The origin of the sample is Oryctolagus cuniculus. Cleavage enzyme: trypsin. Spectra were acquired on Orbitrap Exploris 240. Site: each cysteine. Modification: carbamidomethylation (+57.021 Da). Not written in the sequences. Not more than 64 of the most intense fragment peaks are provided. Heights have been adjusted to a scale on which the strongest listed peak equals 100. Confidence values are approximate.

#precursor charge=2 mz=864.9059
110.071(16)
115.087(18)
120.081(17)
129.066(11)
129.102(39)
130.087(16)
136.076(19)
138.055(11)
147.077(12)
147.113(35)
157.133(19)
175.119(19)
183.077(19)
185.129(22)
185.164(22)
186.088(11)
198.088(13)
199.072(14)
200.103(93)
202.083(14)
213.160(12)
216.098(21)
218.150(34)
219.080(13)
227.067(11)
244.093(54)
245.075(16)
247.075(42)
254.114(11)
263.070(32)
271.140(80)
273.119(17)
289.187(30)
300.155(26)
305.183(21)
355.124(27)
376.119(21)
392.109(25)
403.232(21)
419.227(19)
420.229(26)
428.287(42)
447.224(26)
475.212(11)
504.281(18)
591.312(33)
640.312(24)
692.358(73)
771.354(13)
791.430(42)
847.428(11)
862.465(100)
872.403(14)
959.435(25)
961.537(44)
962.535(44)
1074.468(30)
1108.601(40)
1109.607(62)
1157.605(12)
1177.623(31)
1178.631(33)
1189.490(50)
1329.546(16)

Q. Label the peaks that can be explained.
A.
ion	m/z
y(9)	862.47
y(7)	692.36
y(10) isotope	962.54
y(10)	961.54
y(8)	791.43
y(11)	1108.60
y(1)-18	129.10
y(1)	147.11
y(2)	218.15
y(6)	591.31
b(2)	263.07
y(3)	289.19
b(3)	392.11
y(4)	403.23
y(5)	504.28
F immonium	120.08
y(1)-17	130.09
b(2)-64	199.07

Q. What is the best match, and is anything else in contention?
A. M(ox)DETQFVAVTSTNAAK
How sure: secure

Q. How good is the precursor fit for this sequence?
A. Error in ppm: -3.7 (calculated m/z 864.9091).

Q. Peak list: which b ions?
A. b2 and b3.